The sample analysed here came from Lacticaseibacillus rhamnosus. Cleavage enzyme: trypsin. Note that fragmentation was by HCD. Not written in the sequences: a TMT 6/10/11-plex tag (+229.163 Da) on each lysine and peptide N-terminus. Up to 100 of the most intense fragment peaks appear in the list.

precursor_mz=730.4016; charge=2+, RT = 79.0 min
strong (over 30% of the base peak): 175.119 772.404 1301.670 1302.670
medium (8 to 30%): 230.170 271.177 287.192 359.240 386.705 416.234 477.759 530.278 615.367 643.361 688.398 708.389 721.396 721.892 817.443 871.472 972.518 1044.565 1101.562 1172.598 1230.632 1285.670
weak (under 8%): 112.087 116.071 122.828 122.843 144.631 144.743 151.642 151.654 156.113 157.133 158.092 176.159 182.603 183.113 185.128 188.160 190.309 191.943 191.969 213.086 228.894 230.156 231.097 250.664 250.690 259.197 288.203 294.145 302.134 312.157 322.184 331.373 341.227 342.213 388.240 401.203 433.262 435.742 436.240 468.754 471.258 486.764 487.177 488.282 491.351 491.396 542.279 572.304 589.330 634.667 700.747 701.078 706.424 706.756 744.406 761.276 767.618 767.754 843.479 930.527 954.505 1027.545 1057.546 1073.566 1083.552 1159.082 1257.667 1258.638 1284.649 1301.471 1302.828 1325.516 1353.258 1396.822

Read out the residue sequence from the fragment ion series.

The precursor, m/z 730.4016 with charge state 2+, has neutral mass 1458.789 Da.

Beginning at water plus a proton (19.018), read the y ions from the C-terminus:
y1 175.119: +156.101 = R
y2 288.203: +113.084 = L/I
y3 359.240: +71.037 = A
y4 488.282: +129.042 = E
y5 589.330: +101.048 = T
y6 688.398: +99.068 = V
y7 817.443: +129.045 = E
y8 930.527: +113.084 = L/I
y9 1044.565: +114.038 = N
From the last y ion up to MH+: 415.23 = tentatively W, or A + D, or E + G, after taking off the terminal +229.16, order unknown

b ladder, starting at 1.007 for a proton, read from the N-terminus:
b1 287.192: +286.185 = G with the terminal +229.16
b2 416.234: +129.042 = E
b3 530.278: +114.044 = N
b4 643.361: +113.083 = L/I
b5 772.404: +129.043 = E
b6 871.472: +99.068 = V
b7 972.518: +101.046 = T
b8 1101.562: +129.044 = E
b9 1172.598: +71.036 = A
MH+ minus water minus the last b ion: 269.19 = tentatively L/I + R, order unknown

GENIEVTEAIR matches; calculated mass 1458.788 Da. The masses do not tell L from I, so that choice is not read from the ladders.

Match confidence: 99%
Explained peaks:
112.087	imm. R-NH3
157.133	int(AI-CO)
158.092	y1-NH3
175.119	y1
185.128	int(AI)
213.086	int(TE-H2O)
230.170	tag ion
231.097	int(TE)
259.197	a1
271.177	y2-NH3
287.192	b1
288.203	y2
302.134	int(TEA)
341.227	y3-H2O
342.213	y3-NH3
359.240	y3
388.240	a2
401.203	int(VTEA)
416.234	b2
471.258	y4-NH3
488.282	y4
530.278	b3
572.304	y5-NH3
589.330	y5
615.367	a4
643.361	b4
688.398	y6
721.396	prec-H2O^2
721.892	prec-NH3^2
744.406	a5
772.404	b5
817.443	y7
843.479	a6
871.472	b6
930.527	y8
954.505	b7-H2O
972.518	b7
1027.545	y9-NH3
1044.565	y9
1073.566	a8
1083.552	b8-H2O
1101.562	b8
1172.598	b9